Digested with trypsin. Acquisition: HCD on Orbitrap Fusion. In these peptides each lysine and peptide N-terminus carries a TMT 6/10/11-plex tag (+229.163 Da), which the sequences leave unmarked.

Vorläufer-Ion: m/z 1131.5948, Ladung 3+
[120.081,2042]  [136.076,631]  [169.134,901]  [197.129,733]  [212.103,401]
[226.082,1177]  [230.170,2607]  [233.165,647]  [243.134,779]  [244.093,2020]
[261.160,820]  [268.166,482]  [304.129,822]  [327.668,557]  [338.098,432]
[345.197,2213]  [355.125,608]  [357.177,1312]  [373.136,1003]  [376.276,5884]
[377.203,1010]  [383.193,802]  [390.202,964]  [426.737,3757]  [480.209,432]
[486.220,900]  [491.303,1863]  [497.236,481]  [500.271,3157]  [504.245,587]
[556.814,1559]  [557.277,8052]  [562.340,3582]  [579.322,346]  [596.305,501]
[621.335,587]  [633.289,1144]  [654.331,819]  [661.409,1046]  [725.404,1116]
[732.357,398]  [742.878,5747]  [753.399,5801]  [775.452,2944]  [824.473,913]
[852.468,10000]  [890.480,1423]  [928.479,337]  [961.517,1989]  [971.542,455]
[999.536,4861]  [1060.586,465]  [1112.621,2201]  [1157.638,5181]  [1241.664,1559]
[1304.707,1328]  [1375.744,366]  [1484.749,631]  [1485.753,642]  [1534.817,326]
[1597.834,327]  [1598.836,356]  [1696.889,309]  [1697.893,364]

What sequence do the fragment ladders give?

Precursor neutral mass is 3391.763 Da (m/z 1131.5948, charge state 3+).

With water plus a proton (19.018) as the starting point, the y ladder from the C-terminus reads:
y1 376.276: +357.258 = K(+229.16)
y2 491.303: +115.027 = D
y3 562.340: +71.037 = A
y4 661.409: +99.069 = V
y5 775.452: +114.043 = N
y6 890.480: +115.028 = D
y7 961.517: +71.037 = A
y8 1060.586: +99.069 = V
y9 1157.638: +97.052 = P
y10 1304.707: +147.069 = F
y11 1375.744: +71.037 = A
Whole peptide (MH+) minus the last y ion: 2017.03 = residues not identified by this step

b ions in order from the N-terminus, measured from a proton (1.007):
b1 345.197: +344.190 = D with the terminal +229.16
b3 557.277: +212.080 = a gap consistent with D + P
b4 654.331: +97.054 = P
b5 753.399: +99.068 = V
b6 852.468: +99.069 = V
b7 999.536: +147.068 = F
b8 1112.621: +113.085 = L/I
b9 1241.664: +129.043 = E
b11 1484.749: +243.085 = a gap consistent with D + Q, or E + N, or G + W
b12 1597.834: +113.085 = L/I
b13 1696.889: +99.055 = V

Between the cleavages of b 1696.889 and y 1375.744, by the precursor mass: 321.14 = residues not identified by this step

So far the sequence reads D[212.080 Da]PVVFLE[243.085 Da]LV[321.14 Da]AFPVADNVADK, with masses in place of the unread parts. Any L could be I.

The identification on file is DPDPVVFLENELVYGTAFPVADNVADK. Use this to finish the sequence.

PD weighs 212.080, for the gap of 212.080.
NE weighs 243.086, for the gap of 243.085.
YGT weighs 321.132, for the gap of 321.14.
Its calculated mass is 3391.759 Da, and the precursor gives 3391.763.

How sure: confident
Explained peaks:
120.081 imm F
136.076 imm Y
169.134 internal PV-CO
197.129 internal PV
226.082 internal EN-H2O
230.170 tag ion
233.165 internal FL-CO
243.134 internal LE
244.093 internal EN
261.160 internal FL
268.166 internal PVA
345.197 b1
355.125 internal ENE-H2O
357.177 internal LEN
373.136 internal ENE
376.276 y1
383.193 internal PVAD
390.202 internal FLE
486.220 internal LENE
491.303 y2
497.236 internal PVADN
504.245 internal FLEN
557.277 b3
562.340 y3
579.322 y9++
596.305 internal PVADNV
654.331 b4
661.409 y4
725.404 a5
753.399 b5
775.452 y5
824.473 a6
852.468 b6
890.480 y6
961.517 y7
971.542 a7
999.536 b7
1060.586 y8
1112.621 b8
1157.638 y9
1241.664 b9
1304.707 y10
1375.744 y11
1484.749 b11
1485.753 b11 isotope
1597.834 b12
1598.836 b12 isotope
1696.889 b13
1697.893 b13 isotope